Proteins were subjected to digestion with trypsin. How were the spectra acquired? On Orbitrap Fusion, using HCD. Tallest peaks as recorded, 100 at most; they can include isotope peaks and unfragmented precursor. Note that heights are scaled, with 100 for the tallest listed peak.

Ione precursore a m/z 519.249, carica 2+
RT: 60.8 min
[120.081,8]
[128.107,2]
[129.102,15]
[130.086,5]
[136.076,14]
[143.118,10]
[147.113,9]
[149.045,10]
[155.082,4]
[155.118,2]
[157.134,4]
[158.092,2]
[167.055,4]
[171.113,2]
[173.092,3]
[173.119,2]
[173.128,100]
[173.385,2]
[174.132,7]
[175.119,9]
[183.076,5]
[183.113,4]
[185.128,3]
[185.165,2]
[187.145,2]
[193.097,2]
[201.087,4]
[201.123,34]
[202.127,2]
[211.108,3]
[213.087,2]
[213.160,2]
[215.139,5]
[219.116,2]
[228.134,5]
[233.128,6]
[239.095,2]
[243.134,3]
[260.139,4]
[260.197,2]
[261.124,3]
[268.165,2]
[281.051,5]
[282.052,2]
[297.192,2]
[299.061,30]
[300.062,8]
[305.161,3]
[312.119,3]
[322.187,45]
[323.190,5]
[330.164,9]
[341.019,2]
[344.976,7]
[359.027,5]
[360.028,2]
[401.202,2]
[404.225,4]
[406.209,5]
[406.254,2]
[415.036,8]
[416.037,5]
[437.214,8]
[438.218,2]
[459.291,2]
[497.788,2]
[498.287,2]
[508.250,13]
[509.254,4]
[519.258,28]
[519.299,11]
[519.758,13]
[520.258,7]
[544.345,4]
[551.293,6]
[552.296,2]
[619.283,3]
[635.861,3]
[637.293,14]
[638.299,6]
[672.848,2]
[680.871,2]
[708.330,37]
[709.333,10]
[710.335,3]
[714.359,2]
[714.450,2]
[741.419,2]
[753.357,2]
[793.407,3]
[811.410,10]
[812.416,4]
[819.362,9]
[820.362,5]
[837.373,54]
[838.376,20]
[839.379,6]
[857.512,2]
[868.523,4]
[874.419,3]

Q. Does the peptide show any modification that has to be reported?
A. No, nothing to report.

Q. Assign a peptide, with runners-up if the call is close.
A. SLEAEADFR
Probability correct: 0.99

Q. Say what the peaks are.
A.
immonium F	120.08
y1-NH3	158.09
int(EA-CO)	173.09
a2	173.13
a2 13C	174.13
y1	175.12
int(EA-H2O)	183.08
b2-H2O	183.11
int(EA)	201.09
b2	201.12
b2 13C	202.13
int(LE-CO)	215.14
int(LE)	243.13
y2-NH3	305.16
y2	322.19
y2 13C	323.19
b3	330.16
b4	401.20
y3	437.21
y3 13C	438.22
y4	508.25
y4 13C	509.25
y5-H2O	619.28
y5	637.29
y5 13C	638.30
y6	708.33
y6 13C	709.33
y6 13C2	710.34
y7-H2O	819.36
y7-H2O 13C	820.36
y7	837.37
y7 13C	838.38
y7 13C2	839.38

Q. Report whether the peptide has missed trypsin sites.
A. No, none.

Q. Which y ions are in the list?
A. y1, y2, y3, y4, y5, y6 and y7.